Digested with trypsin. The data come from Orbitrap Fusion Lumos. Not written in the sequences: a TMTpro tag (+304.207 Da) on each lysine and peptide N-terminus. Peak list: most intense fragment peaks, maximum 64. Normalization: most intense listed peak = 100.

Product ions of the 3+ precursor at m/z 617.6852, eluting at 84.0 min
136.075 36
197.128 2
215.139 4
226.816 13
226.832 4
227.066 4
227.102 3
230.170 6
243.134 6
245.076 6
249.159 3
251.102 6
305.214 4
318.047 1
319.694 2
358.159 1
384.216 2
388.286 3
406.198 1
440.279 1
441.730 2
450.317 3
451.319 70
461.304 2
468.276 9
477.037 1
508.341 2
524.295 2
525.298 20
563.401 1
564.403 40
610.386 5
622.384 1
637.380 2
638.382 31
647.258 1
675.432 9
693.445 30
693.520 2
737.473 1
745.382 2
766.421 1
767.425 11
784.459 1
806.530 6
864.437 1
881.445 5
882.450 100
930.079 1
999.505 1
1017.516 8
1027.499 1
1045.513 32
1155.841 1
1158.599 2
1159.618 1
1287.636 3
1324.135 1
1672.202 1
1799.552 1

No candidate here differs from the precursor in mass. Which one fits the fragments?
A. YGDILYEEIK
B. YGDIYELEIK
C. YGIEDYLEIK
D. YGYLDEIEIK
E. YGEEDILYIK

Candidate C, YGIEDYLEIK. Matches (b and y ions) = 7 for A, 9 for B, 12 for C, 9 for D and 5 for E.

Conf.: high, 99%
Interpreted peaks: 451.32 is y1+ | 564.40 is y2+ | 693.45 is y3+ | 806.53 is y4+ | 468.28 is b1+ | 525.30 is b2+ | 638.38 is b3+ | 767.43 is b4+ | 882.45 is b5+ | 1045.51 is b6+ | 1158.60 is b7+ | 1287.64 is b8+ | 675.43 is y3-H2O+ | 864.44 is b5-H2O+ | 1027.50 is b6-H2O+ | 440.28 is a1+ | 610.39 is a3+ | 1017.52 is a6+ | 215.14 is internal IE-CO | 227.07 is internal ED-H2O | 243.13 is internal IE | 245.08 is internal ED | 358.16 is internal IED | 406.20 is internal YLE | 136.08 is imm Y | 305.21 is tag ion